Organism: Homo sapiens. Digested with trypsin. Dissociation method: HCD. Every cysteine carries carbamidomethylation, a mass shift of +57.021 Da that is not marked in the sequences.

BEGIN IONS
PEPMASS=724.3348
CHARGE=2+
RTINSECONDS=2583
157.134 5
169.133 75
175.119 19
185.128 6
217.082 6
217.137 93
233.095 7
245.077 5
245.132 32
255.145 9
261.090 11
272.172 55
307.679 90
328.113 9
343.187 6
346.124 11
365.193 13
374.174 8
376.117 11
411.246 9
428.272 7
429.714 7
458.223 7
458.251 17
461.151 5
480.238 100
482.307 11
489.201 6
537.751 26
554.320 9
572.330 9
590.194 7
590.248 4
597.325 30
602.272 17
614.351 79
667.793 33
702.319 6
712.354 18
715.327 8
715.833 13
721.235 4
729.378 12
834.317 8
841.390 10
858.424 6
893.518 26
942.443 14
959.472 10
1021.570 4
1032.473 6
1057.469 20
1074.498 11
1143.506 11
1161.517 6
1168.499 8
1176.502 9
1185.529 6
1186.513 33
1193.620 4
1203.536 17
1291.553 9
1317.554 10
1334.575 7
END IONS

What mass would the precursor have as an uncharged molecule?
1446.655 Da, i.e. (m/z − 1.00728) × 2.

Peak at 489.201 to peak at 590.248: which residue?
The spacing of 101.047 matches threonine (T), whose residue mass is 101.048.

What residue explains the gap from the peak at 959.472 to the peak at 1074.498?
Observed difference: 115.026. Matching residue: asparagine (N) with deamidation. Residue mass: 115.027.

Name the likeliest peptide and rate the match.
LMEN[+0.9840]TEDWRPR
Reliability: 0.99
Lower-ranked matches: nothing close

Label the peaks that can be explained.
[(175.119, "y1"), (272.172, "y2"), (428.272, "y3"), (614.351, "y4"), (729.378, "y5"), (365.193, "y5(2+)"), (858.424, "y6"), (429.714, "y6(2+)"), (959.472, "y7"), (480.238, "y7(2+)"), (1074.498, "y8"), (537.751, "y8(2+)"), (1203.536, "y9"), (602.272, "y9(2+)"), (1334.575, "y10"), (667.793, "y10(2+)"), (245.132, "b2"), (374.174, "b3"), (489.201, "b4"), (590.248, "b5"), (834.317, "b7"), (1176.502, "b9"), (255.145, "y2-NH3"), (411.246, "y3-NH3"), (597.325, "y4-NH3"), (712.354, "y5-NH3"), (841.390, "y6-NH3"), (942.443, "y7-NH3"), (1057.469, "y8-NH3"), (1185.529, "y9-H2O"), (1186.513, "y9-NH3"), (1317.554, "y10-NH3"), (217.137, "a2"), (715.327, "p-H2O(2+)"), (217.082, "N[+0.9840]T internal"), (233.095, "ME-CO internal"), (245.077, "EN[+0.9840] internal"), (261.090, "ME internal"), (328.113, "EN[+0.9840]T-H2O internal"), (343.187, "WR internal"), (346.124, "EN[+0.9840]T internal"), (376.117, "MEN[+0.9840] internal"), (461.151, "N[+0.9840]TED internal"), (715.833, "p-H2O(2+) M+1")]

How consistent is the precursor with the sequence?
Calculated m/z: 724.3354; error: -0.8 ppm.

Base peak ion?
The ion y7(2+) accounts for m/z 480.238: the last 7 residues (TEDWRPR), charge 2+.